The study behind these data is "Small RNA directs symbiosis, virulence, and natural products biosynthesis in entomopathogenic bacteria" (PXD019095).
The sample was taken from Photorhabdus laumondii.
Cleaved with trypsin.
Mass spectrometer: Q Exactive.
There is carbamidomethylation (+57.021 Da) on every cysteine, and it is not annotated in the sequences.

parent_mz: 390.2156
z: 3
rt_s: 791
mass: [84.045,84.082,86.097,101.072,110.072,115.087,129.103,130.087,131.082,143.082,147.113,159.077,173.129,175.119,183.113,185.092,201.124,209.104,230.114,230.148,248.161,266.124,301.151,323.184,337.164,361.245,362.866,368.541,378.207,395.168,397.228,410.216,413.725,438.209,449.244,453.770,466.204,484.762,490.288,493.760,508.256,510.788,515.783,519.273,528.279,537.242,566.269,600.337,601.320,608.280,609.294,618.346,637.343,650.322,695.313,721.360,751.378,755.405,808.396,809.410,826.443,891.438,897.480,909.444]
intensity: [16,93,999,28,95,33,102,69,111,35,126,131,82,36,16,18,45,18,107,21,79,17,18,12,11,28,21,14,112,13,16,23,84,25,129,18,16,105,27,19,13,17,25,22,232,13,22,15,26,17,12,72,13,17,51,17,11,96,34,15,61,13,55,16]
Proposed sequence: ISAAAHQELTK [99%]
Formula: C50H85N15O17 | Explained intensity: 88% | Bonds covered: 10 of 10 | Source protein: FAD-dependent oxidoreductase (GPY51_01475, A0A6L9JLI3) | Location: 228-238 | Species: Photorhabdus laumondii | Measured neutral mass: 1167.625 Da
Peak annotations: 147.113 y1, 248.161 y2, 361.245 y3, 490.288 y4, 618.346 y5, 755.405 y6, 378.207 y6++, 826.443 y7, 413.725 y7++, 897.480 y8, 449.244 y8++, 484.762 y9++, 528.279 y10++, 201.124 b2, 808.396 b8, 129.103 y1-H2O, 130.087 y1-NH3, 230.148 y2-H2O, 600.337 y5-H2O, 601.320 y5-NH3, 809.410 y7-NH3, 519.273 y10-H2O++, 183.113 b2-H2O, 173.129 a2, 115.087 int(AA-CO), 131.082 int(SA-CO), 143.082 int(AA), 159.077 int(SA), 209.104 int(AH), 230.114 int(SAA), 266.124 int(HQ), 301.151 int(SAAA), 337.164 int(AHQ), 395.168 int(HQE), 466.204 int(AHQE), 508.256 int(HQEL), 84.045 immonium E-H2O, 84.082 immonium K-NH3, 86.097 immonium L/I, 101.072 immonium Q, 110.072 immonium H